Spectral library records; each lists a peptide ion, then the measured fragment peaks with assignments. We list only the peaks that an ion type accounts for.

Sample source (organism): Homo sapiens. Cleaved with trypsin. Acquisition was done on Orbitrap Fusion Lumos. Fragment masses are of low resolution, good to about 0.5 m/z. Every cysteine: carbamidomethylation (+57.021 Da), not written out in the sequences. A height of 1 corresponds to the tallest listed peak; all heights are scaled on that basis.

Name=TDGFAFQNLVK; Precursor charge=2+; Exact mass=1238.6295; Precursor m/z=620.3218
#	mz	RelativeIntensity	assignment
1	120.12	0.379	imm(F)
2	129.19	0.259	y1-H2O
3	147.12	0.252	y1
4	189.12	0.381	a2
5	199.19	0.102	b2-H2O
6	217.16	0.592	b2
7	228.19	0.067	y2-H2O
8	246.24	0.129	y2
9	256.12	0.108	b3-H2O
10	274.09	0.520	b3
11	359.30	0.105	y3
12	393.27	0.253	a4
13	421.22	0.060	b4
14	473.44	0.222	y4
15	492.29	0.078	b5
16	584.35	0.097	y5-NH3
17	748.51	0.555	y6
18	749.44	0.208	y6 M+1
19	801.56	0.069	y7-H2O
20	819.52	1.000	y7
21	820.56	0.426	y7 M+1
22	966.51	0.144	y8
23	967.50	0.054	y8 M+1
24	994.48	0.029	b9
25	1023.61	0.472	y9
26	1024.69	0.243	y9 M+1
27	1138.55	0.051	y10
Chance of being right: 99%